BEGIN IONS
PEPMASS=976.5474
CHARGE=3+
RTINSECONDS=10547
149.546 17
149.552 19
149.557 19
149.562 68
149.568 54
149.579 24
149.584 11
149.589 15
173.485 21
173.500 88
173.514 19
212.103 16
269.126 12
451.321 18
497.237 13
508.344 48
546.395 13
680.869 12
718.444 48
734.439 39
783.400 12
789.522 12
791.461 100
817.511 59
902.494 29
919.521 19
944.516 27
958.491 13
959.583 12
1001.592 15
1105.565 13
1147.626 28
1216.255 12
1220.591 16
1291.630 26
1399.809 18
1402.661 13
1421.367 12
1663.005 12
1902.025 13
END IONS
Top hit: IK[TMTpro]GDVPSVGLEGPNIDLQGPEGK[TMTpro], probability 0.99
Chemical formula: C117[13C]14H217N29[15N]4O41; Calculated monoisotopic mass: 2926.6261 Da; Precursor mass error: -1.9 ppm; Intensity explained: 46%; Protein's organism: Mus musculus; Residues whose order the peaks leave open: I1-K2, G3-D4, P6-S7, V8-E11, G12-I15, D16-L17, P20-E21
Marked peaks:
451.321: y1
508.344: y2
734.439: y4
791.461: y5
919.521: y6
1147.626: y8
546.395: b2
718.444: b4
817.511: b5
1001.592: b7
1399.809: b11
902.494: y6-NH3
789.522: a5
212.103: internal PN
269.126: internal GPN

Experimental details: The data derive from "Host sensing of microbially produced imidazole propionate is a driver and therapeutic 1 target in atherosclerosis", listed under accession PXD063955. The sample derives from Mus musculus. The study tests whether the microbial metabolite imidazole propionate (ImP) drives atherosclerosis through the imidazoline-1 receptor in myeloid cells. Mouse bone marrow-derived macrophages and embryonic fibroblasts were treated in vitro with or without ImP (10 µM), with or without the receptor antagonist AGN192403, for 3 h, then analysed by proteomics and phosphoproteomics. Enzyme: trypsin. Acquisition: HCD on Orbitrap Fusion.